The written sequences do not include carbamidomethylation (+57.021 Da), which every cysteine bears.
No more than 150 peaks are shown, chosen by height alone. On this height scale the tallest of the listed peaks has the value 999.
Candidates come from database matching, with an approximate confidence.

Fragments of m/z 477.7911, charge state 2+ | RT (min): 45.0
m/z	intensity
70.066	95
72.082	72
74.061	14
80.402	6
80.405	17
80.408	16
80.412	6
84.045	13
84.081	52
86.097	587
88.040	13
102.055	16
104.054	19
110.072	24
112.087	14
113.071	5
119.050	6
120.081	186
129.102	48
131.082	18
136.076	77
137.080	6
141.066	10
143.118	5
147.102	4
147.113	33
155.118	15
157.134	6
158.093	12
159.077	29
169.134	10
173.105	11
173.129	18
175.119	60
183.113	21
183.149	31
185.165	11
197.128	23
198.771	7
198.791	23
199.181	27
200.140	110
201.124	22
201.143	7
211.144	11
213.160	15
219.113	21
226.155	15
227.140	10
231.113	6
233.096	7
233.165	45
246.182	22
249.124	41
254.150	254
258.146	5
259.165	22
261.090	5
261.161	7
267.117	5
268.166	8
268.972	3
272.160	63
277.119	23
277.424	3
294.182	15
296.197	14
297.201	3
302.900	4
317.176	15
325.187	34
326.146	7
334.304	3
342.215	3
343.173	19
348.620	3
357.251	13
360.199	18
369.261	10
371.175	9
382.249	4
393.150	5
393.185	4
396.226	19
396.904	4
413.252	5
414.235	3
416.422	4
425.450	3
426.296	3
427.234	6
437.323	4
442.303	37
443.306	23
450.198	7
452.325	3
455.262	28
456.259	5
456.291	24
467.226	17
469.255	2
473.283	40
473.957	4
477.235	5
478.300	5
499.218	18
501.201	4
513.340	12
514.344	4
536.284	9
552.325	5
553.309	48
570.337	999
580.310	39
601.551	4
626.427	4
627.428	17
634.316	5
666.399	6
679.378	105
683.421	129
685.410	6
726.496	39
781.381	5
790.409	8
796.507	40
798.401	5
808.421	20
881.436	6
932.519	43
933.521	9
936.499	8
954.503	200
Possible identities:
#1 ASLLPLNAR (99%)
Modified residues: none; Calculated monoisotopic mass: 953.5658 Da; Backbone bonds with an ion: 6 of 8; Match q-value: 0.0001; Observed mass: 953.568 Da
Interpreted peaks: 70.066 immonium P, 86.097 immonium L/I, 112.087 immonium R-17, 131.082 a2, 141.066 b2-18, 158.093 y1-17, 159.077 b2, 173.129 int(SL-28), 175.119 y1, 183.113 int(SL-18), 183.149 int(LP-28), 201.124 int(SL), 211.144 int(LP), 254.150 b3-18, 272.160 b3, 325.187 int(PLN), 342.215 y6^2, 343.173 y3-17, 360.199 y3, 396.226 int(PLNA), 456.259 y4-17, 473.283 y4, 553.309 y5-17, 570.337 y5, 666.399 y6-17, 683.421 y6, 796.507 y7
Further peaks fit a co-eluting peptide: FEVIRYE (2+), giving 277.119 b2, 467.226 y3, 580.310 y4, 679.378 y5, 808.421 y6

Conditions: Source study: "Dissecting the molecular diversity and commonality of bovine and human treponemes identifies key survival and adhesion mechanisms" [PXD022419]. Sample conditions: organism: Treponema phagedenis; material: cell pellet. The protein sample was treated with trypsin for digestion. The spectra were recorded on Q Exactive.